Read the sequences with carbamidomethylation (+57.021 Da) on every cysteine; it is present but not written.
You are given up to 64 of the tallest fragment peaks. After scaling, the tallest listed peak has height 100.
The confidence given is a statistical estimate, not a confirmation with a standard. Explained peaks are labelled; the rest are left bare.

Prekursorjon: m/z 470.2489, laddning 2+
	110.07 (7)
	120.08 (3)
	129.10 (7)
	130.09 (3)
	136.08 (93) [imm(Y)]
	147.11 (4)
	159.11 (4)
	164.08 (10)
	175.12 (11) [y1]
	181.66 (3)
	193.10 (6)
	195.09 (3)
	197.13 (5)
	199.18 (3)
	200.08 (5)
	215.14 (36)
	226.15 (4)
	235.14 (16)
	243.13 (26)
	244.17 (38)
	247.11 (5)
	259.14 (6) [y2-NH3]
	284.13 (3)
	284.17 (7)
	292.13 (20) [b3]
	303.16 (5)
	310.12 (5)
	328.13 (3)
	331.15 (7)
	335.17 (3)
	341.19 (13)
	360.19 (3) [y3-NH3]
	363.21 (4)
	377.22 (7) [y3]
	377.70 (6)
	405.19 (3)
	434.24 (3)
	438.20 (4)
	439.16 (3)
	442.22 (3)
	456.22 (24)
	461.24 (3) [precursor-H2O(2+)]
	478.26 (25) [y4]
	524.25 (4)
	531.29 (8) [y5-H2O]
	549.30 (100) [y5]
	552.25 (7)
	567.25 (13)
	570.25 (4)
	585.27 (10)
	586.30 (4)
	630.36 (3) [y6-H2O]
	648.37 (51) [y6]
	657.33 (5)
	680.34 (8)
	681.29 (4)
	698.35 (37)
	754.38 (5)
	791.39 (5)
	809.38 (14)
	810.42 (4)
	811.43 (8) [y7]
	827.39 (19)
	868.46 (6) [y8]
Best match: AGYVATTTR
Assignment confidence: 0.99
Elemental formula: C40H66N12O14
Precursor mass error: +1.2 ppm
Source protein: Probable transcriptional regulatory protein (Rv1460, O53151)
Location: 180-188
Taxon: Mycobacterium tuberculosis
Observed mass: 938.483 Da

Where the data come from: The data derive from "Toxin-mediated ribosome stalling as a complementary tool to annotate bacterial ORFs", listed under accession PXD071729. The sample was sourced from Mycobacterium tuberculosis H37Rv. Cleavage enzyme: trypsin. Instrument of acquisition: Orbitrap Eclipse.